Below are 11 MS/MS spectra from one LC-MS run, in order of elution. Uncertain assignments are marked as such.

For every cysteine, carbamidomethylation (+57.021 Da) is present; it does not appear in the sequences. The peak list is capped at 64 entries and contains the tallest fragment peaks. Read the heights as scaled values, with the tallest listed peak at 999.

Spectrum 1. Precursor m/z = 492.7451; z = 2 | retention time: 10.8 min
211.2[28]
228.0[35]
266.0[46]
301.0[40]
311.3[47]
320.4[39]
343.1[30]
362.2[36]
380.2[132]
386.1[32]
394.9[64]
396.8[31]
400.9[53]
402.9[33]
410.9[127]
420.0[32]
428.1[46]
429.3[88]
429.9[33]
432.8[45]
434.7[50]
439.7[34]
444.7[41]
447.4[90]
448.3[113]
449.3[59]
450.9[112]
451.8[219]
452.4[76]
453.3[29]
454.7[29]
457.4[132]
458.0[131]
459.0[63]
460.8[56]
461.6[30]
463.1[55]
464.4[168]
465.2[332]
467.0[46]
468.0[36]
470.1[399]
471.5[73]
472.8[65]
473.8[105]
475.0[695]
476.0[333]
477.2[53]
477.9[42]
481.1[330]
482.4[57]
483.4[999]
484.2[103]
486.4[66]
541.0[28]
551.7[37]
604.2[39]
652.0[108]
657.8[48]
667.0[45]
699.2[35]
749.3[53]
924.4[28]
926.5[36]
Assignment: no peptide assigned
Measured neutral mass: 983.476 Da

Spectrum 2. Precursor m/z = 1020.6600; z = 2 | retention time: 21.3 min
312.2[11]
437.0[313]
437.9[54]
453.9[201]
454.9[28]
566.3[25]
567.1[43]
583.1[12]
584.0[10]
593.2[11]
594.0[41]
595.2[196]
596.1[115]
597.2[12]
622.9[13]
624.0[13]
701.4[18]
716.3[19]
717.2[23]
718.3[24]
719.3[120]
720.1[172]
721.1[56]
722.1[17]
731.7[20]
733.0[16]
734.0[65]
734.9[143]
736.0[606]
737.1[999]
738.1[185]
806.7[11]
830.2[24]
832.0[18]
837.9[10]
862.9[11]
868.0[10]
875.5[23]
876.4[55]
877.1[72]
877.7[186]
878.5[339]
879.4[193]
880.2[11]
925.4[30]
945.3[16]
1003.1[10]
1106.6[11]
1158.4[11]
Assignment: no peptide assigned
Measured neutral mass: 2039.305 Da

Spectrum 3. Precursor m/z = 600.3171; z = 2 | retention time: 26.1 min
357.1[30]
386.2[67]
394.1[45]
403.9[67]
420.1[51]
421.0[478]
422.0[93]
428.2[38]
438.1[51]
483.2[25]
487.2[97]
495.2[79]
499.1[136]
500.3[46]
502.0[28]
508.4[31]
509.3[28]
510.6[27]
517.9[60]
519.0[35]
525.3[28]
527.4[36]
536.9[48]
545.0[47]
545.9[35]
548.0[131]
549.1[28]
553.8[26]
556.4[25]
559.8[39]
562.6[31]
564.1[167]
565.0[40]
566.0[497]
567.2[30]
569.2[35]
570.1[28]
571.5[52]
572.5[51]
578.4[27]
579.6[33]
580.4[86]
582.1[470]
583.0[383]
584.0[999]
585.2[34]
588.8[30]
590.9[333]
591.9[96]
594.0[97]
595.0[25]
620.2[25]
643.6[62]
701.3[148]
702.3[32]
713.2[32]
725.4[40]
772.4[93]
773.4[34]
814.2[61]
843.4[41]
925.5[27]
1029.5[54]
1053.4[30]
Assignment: no reliable match
Measured neutral mass: 1198.620 Da

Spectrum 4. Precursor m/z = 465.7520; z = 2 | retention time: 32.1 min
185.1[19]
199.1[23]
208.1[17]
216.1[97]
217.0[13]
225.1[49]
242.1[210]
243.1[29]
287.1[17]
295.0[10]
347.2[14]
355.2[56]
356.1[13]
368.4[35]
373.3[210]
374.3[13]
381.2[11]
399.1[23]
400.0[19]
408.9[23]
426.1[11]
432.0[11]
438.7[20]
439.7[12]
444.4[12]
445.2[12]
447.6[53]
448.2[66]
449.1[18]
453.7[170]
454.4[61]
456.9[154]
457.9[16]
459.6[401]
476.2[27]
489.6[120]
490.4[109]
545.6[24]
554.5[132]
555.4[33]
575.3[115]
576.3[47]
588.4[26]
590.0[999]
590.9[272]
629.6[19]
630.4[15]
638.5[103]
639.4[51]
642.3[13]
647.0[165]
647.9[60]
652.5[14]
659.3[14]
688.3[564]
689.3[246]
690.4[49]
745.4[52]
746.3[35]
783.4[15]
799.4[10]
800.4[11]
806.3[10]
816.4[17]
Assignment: unidentified
Measured neutral mass: 929.489 Da

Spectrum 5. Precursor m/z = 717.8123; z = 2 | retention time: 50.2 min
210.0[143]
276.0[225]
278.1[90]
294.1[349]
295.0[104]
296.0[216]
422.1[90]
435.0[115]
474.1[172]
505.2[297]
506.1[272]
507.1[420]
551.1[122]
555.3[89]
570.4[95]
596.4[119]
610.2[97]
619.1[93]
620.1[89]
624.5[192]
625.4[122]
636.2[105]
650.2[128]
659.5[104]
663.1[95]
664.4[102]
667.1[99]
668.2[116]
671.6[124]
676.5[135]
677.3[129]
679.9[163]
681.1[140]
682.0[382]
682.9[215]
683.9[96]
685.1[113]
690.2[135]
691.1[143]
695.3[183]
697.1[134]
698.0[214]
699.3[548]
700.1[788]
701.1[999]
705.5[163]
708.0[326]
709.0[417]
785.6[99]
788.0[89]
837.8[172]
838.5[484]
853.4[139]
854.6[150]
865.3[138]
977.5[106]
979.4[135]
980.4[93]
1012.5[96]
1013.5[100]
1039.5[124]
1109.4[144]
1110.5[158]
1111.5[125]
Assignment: none found
Measured neutral mass: 1433.610 Da

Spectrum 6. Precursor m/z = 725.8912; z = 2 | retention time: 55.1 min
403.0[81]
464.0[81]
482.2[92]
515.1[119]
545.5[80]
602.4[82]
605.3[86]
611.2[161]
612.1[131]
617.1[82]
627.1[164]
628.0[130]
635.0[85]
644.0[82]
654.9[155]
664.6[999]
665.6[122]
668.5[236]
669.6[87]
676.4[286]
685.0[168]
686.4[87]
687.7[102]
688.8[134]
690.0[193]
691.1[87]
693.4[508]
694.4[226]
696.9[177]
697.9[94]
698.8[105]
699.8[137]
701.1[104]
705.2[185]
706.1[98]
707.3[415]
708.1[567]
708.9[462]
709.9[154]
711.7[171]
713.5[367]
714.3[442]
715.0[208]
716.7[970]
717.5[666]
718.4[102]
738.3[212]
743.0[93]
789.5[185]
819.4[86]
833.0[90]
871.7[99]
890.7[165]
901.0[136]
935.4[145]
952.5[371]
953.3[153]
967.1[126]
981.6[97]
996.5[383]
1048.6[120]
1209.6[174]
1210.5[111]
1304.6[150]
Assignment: QIGTVYLTDDVVK [0.90]
Measured neutral mass: 1449.768 Da
Stretches of unproven order: Q1-I2, G3-V5, T8-V12
Peak identities: 482.2 = b5-NH3+, 676.4 = y6+, 716.7 = p-H2O++, 789.5 = y7+, 952.5 = y8+, 1209.6 = y11+, 1210.5 = y11+ 13C, 1304.6 = b12+

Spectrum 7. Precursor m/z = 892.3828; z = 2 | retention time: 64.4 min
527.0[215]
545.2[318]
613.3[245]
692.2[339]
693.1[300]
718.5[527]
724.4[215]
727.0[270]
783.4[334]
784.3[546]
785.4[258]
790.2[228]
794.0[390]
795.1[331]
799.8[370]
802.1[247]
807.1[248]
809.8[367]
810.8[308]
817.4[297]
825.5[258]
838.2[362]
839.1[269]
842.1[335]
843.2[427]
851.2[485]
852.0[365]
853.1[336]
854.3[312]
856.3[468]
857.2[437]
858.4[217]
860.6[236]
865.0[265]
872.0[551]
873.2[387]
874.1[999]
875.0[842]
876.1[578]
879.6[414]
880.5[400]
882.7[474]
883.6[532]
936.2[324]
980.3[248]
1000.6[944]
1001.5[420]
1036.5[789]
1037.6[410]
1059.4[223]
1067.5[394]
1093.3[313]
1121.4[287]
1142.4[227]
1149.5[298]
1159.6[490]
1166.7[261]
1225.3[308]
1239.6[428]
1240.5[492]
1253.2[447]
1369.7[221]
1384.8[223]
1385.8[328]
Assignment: ESEQAPAANPMAGSGYGF [0.40] / something else [0.60]
Measured neutral mass: 1782.751 Da
Peak identities: 545.2 = b5+, 784.3 = b8+, 785.4 = b8+ 13C, 883.6 = p-H2O++, 1000.6 = y10+, 1001.5 = y10+ 13C, 1142.4 = y12+, 1239.6 = y13+

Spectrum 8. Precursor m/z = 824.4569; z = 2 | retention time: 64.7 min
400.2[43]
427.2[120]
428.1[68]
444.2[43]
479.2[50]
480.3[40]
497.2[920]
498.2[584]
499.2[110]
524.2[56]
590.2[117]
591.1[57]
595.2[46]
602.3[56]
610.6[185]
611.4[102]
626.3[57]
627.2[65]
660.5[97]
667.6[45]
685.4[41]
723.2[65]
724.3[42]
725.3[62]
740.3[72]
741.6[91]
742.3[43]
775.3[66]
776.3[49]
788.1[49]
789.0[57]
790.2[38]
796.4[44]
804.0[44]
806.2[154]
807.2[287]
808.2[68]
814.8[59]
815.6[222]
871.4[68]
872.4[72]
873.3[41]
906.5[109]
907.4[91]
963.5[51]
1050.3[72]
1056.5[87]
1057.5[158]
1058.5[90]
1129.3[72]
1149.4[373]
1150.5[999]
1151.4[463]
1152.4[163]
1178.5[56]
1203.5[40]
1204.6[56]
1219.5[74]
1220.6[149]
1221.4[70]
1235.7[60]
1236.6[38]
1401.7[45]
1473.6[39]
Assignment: VVDVGGGTGFTTLGIVR [0.90]
Measured neutral mass: 1646.899 Da
Stretches of unproven order: V1-V4, G6-T8, F10-L13, G14-R17
Peak identities: 427.2 = y4-NH3+, 444.2 = y4+, 590.2 = y12++, 685.4 = b8+, 741.6 = y7-H2O+, 815.6 = p-H2O++, 871.4 = b10-H2O+, 906.5 = y8+, 963.5 = y9+, 1178.5 = y12+, 1204.6 = b13+, 1235.7 = y13+, 1236.6 = y13+ 13C

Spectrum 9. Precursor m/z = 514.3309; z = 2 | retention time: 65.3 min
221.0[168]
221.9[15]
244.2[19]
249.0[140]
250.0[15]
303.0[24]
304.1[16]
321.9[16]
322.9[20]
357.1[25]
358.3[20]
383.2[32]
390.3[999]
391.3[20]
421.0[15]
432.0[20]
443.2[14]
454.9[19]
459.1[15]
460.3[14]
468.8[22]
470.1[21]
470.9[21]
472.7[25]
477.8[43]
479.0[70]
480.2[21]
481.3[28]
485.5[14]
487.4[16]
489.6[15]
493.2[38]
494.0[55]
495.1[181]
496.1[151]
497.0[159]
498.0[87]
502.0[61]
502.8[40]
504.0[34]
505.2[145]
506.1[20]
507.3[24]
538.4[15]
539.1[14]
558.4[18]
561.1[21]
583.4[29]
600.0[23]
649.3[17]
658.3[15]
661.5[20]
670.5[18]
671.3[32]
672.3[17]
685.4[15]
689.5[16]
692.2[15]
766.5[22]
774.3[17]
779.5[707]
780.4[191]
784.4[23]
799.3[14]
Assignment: TFPVILLPK [0.50] / something else [0.50]
Measured neutral mass: 1026.647 Da
Peak identities: 221.0 = a2+, 249.0 = b2+, 357.1 = y3+, 390.3 = y7++, 505.2 = p-H2O++, 583.4 = y5+, 671.3 = b6+, 672.3 = b6+ 13C, 766.5 = b7-H2O+, 779.5 = y7+, 780.4 = y7+ 13C, 784.4 = b7+

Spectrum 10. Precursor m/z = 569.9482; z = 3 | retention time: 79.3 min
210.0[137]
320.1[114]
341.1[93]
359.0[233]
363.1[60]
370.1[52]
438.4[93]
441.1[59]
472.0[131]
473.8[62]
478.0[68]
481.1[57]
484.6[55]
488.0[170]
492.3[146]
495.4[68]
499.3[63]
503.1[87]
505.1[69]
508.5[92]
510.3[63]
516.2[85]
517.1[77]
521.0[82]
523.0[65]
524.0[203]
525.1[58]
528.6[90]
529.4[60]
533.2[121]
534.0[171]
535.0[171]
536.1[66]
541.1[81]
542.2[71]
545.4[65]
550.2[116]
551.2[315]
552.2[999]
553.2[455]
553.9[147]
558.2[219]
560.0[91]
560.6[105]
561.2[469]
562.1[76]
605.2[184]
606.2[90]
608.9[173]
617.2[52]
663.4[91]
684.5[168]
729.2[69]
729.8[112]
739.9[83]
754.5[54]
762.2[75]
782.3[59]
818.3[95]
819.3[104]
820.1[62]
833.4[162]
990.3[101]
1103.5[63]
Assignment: YSPEGEVLDILEDTK [0.90]
Measured neutral mass: 1706.823 Da
Stretches of unproven order: Y1-S2, P3-G5, E6-V7, D13-K15
Peak identities: 320.1 = a3+, 363.1 = y3+, 438.4 = b8++, 473.8 = y8++, 492.3 = y4+, 516.2 = b5-H2O+, 534.0 = b5+, 552.2 = b10++, 605.2 = y5+, 606.2 = y5+ 13C, 608.9 = b11++, 729.8 = y13++, 762.2 = b7+, 833.4 = y7+, 990.3 = b9+, 1103.5 = b10+

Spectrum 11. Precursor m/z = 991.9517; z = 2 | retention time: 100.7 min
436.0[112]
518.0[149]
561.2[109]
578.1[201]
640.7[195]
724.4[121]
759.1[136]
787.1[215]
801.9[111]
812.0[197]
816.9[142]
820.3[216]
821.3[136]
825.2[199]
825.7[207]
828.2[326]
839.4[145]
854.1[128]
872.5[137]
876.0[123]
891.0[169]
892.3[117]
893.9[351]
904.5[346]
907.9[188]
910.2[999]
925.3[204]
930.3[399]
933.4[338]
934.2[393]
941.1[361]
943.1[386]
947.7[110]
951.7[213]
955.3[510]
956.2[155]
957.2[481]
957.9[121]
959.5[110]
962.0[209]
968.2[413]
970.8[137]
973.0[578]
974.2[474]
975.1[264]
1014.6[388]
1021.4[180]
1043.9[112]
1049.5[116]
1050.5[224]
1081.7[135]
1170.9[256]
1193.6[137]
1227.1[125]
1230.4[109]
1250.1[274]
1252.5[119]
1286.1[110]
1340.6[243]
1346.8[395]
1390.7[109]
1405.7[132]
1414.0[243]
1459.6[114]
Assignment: no confident match
Measured neutral mass: 1981.889 Da

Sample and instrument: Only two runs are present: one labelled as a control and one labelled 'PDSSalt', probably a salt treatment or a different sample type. Proteolysis: trypsin. Precursor fragmentation: CID. Low-resolution MS/MS; allow 0.5 m/z on fragment masses.